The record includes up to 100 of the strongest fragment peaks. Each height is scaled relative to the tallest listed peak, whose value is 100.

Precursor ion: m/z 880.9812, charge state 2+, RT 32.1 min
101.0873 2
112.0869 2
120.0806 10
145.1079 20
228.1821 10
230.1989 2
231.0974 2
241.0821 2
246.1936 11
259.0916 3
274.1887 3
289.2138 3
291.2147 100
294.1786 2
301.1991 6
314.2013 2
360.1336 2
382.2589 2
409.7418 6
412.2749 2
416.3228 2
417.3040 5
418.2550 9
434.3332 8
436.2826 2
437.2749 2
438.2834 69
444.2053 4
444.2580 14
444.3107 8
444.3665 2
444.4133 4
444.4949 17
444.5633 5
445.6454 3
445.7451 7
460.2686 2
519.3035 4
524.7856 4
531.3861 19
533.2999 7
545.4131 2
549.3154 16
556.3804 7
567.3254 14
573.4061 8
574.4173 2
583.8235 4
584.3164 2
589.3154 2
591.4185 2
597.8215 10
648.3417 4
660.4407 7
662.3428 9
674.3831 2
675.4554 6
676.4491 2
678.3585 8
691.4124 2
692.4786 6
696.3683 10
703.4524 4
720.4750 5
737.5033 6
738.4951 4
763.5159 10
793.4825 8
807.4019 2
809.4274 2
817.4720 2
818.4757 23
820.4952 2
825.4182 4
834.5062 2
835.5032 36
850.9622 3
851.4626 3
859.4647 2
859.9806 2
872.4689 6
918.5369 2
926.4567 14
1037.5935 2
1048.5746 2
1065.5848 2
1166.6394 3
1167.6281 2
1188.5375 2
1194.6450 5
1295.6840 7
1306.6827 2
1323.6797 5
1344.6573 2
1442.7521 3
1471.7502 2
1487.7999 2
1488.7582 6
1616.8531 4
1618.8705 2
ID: (+144.10)-K(+144.10)RFDTEEEFK(+144.10)
Match confidence: 99%
Modifications: an iTRAQ 4-plex tag on the N-terminus, an iTRAQ 4-plex tag on K1 and an iTRAQ 4-plex tag on K10
Chemical formula: C71[13C]9H125N18[15N]3O23
Monoisotopic mass: 1759.9470 Da
Error: +0.5 ppm
Backbone bonds with an ion: 9 of 9
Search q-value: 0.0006
Protein: Arginine--tRNA ligase, cytoplasmic (RARS1, P54136)
Organism: Homo sapiens
Annotated peaks:
- 112.0869: immonium R-NH3
- 120.0806: immonium F
- 145.1079: whole tag
- 231.0974: int(TE)
- 241.0821: int(EE-H2O)
- 259.0916: int(EE)
- 274.1887: y1-NH3
- 291.2147: y1
- 417.3040: b1
- 438.2834: y2
- 460.2686: b5-NH3 2+
- 524.7856: b6-NH3 2+
- 533.2999: b6 2+
- 545.4131: a2
- 549.3154: y3-H2O
- 556.3804: b2-NH3
- 567.3254: y3
- 573.4061: b2
- 574.4173: b2 isotope
- 597.8215: b7 2+
- 662.3428: b8 2+
- 678.3585: y4-H2O
- 692.4786: a3
- 696.3683: y4
- 703.4524: b3-NH3
- 720.4750: b3
- 807.4019: y5-H2O
- 818.4757: b4-NH3
- 825.4182: y5
- 835.5032: b4
- 872.4689: precursor-NH3 2+
- 918.5369: b5-H2O
- 926.4567: y6
- 1037.5935: a6
- 1048.5746: b6-NH3
- 1065.5848: b6
- 1166.6394: a7
- 1167.6281: a7 isotope
- 1194.6450: b7
- 1295.6840: a8
- 1323.6797: b8
- 1344.6573: y9

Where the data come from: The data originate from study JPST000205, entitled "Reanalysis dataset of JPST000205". The sample was taken from Homo sapiens. Sample conditions: strain: HCT116; material: cells; health: colorectal cancer; itraq mix: metastatic clone (116, 117) vs non-metastatic parent clone (114, 115). Protease for the digest: trypsin. The instrument was LTQ Orbitrap Velos.